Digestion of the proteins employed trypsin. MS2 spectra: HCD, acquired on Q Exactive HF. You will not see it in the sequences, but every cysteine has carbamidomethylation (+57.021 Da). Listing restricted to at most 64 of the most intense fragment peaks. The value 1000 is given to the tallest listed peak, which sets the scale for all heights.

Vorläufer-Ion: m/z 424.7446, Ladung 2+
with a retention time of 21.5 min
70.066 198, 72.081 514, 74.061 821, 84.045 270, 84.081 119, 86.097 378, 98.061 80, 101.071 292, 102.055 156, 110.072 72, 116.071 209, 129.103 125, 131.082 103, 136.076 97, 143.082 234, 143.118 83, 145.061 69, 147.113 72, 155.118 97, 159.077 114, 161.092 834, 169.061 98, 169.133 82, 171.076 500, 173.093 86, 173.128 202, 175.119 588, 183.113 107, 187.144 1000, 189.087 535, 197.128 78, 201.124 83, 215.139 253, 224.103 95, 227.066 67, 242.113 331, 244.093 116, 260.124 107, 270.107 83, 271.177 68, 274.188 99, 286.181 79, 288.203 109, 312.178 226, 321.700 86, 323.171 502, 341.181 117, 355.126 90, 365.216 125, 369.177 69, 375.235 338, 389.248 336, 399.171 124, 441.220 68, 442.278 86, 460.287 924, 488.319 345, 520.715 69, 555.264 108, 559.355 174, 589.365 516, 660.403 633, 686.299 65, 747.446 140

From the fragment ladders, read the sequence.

The precursor at m/z 424.7446, charge 2+, has a neutral mass of 847.475 Da.

y ions, from the C-terminus, starting at water plus a proton (19.018):
y1 175.119: +156.101 = R
y2 274.188: +99.069 = V
y3 375.235: +101.047 = T
y4 488.319: +113.084 = L/I
y5 589.365: +101.046 = T
y6 660.403: +71.038 = A
Spacing between the final y ion and MH+: 188.08 = a gap, perhaps G + M, or S + T

b ions, from the N-terminus, starting at a proton (1.007):
b2 189.087: +188.080 = a gap, perhaps G + M, or S + T
b3 260.124: +71.037 = A

What the steps support is <gap 188.080>ATLTVR; they leave the rest open. L is written for L/I.

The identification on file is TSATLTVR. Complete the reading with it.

188.080 = TS (calculated 188.080)
Whole peptide: calculated 847.476 Da, measured 847.475.

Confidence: 99%
Peak assignments:
m/z 187.144: TL-CO internal
m/z 161.092: a2
m/z 74.061: a1
m/z 660.403: y6
m/z 175.119: y1
m/z 189.087: b2
m/z 589.365: y5
m/z 72.081: immonium V
m/z 171.076: b2-H2O
m/z 86.097: immonium L/I
m/z 488.319: y4
m/z 375.235: y3
m/z 242.113: b3-H2O
m/z 215.139: TL internal
m/z 173.128: TV-CO internal
m/z 365.216: y7-H2O++
m/z 159.077: SA internal
m/z 260.124: b3
m/z 183.113: TV-H2O internal
m/z 131.082: SA-CO internal
m/z 274.188: y2
m/z 173.093: AT internal
m/z 321.700: y6-H2O++
m/z 201.124: TV internal
m/z 286.181: y5-H2O++
m/z 197.128: TL-H2O internal